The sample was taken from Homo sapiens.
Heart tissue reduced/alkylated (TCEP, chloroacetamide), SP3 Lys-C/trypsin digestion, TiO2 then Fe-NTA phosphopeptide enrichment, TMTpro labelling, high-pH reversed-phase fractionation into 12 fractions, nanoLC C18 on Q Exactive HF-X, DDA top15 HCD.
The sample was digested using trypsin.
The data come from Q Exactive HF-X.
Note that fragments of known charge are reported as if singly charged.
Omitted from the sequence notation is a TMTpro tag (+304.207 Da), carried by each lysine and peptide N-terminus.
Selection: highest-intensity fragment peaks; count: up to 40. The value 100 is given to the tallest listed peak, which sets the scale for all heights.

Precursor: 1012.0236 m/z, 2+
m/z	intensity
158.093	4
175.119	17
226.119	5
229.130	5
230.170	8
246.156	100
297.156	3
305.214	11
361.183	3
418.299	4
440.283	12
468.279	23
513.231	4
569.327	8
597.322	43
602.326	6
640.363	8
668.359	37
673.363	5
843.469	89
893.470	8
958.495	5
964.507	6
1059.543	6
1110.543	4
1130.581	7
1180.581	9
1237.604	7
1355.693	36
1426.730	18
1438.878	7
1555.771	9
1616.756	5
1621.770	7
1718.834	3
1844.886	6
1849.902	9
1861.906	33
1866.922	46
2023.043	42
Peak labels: 158.093 -> y1-NH3; 175.119 -> y1; 226.119 -> int. PQ; 229.130 -> y2-NH3; 246.156 -> y2; 297.156 -> int. APQ; 305.214 -> tag ion; 361.183 -> y3; 440.283 -> a1; 468.279 -> b1; 513.231 -> int. PQATD; 569.327 -> a2; 597.322 -> b2; 602.326 -> y6; 640.363 -> a3; 668.359 -> b3; 673.363 -> y7; 843.469 -> y9; 893.470 -> b5; 958.495 -> y10; 964.507 -> b6; 1059.543 -> y11; 1130.581 -> y12; 1180.581 -> b8; 1237.604 -> b9; 1355.693 -> y14; 1426.730 -> y15; 1555.771 -> y16; 2023.043 -> parent
Proposed peptide: YEAPQATDGLAGALDAR (99%)
Chemical formula: C81[13C]7H140N22[15N]2O30 | Theoretical neutral mass: 2022.0343 Da | Mass error: -0.8 ppm | Backbone bonds with an ion: 13 of 16 | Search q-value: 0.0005 | Source protein: Target of Myb1 membrane trafficking protein (TOM1, O60784) | Residues: 386-402 | Species: Homo sapiens | Order not fixed by the main ion series: P4-Q5, G12-L14